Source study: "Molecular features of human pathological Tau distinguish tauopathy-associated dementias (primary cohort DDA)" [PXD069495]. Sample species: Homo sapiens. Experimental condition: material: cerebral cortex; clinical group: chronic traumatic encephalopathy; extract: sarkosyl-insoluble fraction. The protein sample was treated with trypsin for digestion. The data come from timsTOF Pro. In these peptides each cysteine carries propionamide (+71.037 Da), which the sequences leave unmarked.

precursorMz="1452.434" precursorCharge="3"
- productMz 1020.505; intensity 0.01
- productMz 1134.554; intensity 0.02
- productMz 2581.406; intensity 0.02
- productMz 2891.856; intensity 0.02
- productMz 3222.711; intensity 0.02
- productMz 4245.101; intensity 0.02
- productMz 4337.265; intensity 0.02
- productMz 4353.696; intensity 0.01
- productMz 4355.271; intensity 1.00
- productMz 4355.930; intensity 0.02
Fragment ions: 2581.406 (y23), 1020.505 (b10), 1134.554 (b11 +N), 4355.271 (precursor)
First choice: LALYTACGGVNPQQCLPVLLDVGTNNEELLRDPLYIGLK
Chance of being right: 60%
Alternative assignments: none close
Observed mass: 4354.280 Da